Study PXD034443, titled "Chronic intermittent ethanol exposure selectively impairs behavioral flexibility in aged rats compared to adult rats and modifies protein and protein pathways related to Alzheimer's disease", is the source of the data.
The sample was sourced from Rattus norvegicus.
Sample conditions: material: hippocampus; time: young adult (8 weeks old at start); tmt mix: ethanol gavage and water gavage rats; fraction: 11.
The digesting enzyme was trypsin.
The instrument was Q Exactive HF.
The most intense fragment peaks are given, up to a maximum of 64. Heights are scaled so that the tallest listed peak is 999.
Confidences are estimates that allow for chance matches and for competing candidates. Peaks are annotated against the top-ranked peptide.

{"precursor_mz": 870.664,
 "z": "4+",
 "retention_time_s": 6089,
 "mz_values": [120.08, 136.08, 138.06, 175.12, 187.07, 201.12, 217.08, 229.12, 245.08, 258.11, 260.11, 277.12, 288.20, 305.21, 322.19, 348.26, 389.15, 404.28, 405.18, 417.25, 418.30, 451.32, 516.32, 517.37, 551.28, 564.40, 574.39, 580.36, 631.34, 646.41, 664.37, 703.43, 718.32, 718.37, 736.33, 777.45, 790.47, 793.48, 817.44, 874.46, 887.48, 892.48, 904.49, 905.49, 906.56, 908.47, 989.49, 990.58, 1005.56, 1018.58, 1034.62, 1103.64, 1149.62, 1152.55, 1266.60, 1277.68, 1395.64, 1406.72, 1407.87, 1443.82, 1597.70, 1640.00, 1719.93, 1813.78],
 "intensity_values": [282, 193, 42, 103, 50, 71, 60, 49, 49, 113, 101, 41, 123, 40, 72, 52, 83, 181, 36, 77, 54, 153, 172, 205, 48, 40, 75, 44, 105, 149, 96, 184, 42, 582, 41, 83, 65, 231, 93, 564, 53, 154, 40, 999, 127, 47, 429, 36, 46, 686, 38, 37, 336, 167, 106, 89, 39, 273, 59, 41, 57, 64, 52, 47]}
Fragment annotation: 120.08 -> Imm-F | 136.08 -> Imm-Y | 175.12 -> y1 | 187.07 -> internal-GE | 201.12 -> internal-LS | 217.08 -> internal-ES | 229.12 -> internal-DI | 245.08 -> internal-DE | 258.11 -> internal-QE | 260.11 -> internal-MQ | 277.12 -> internal-EF | 288.20 -> y2 | 305.21 -> cleaved tag | 389.15 -> internal-MQE | 404.28 -> b1 | 405.18 -> internal-QEF | 417.25 -> y3 | 516.32 -> y4 | 517.37 -> b2 | 574.39 -> b3 | 631.34 -> y5 | 703.43 -> b4 | 718.37 -> y6 | 790.47 -> b5 | 817.44 -> y7 | 874.46 -> y8 | 887.48 -> b6-H2O | 905.49 -> b6 | 989.49 -> y9 | 990.58 -> a7 | 1018.58 -> b7 | 1149.62 -> b8 | 1152.55 -> y10 | 1266.60 -> y11 | 1277.68 -> b9 | 1395.64 -> y12 | 1406.72 -> b10 | 1597.70 -> y14 | 1813.78 -> y16
Ranked matches:
1. (tmtpro)-VIGESDIMQEFLSESDENYN(deam)GVSDVELR	99%
Formula: C142[13C]7H232N34[15N]2O57S
Intensity explained: 79%
Bonds covered: 24 of 27
Source protein: Sorting nexin-27 (Snx27, Q8K4V4)
Residues: 249-276
Protein's organism: Rattus norvegicus